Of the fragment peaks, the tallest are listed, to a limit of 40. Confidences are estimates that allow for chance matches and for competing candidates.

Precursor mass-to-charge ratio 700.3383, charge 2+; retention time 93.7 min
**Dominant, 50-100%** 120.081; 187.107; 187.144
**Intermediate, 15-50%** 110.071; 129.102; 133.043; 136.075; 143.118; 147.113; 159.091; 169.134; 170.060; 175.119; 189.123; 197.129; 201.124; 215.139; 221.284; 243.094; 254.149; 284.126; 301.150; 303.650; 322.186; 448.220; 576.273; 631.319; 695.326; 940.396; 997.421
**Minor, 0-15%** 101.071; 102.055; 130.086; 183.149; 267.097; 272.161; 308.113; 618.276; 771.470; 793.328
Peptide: NK(cm)FQC(cam)GFGLTIG (0.75) or other (0.25)
Precursor neutral mass: 1398.662 Da
Fragment ions: 101.071 immonium Q; 120.081 immonium F; 133.043 immonium C(cam); 189.123 y2; 272.161 y3-H2O; 284.126 b2-NH3; 301.150 b2; 448.220 b3; 576.273 b4; 793.328 b6; 940.396 b7; 997.421 b8

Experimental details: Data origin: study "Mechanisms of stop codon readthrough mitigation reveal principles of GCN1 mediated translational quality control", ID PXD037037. Organisms in this study: Caenorhabditis elegans and Homo sapiens. Protease for the digest: trypsin. Recorded with HCD fragmentation (instrument: Q Exactive HF).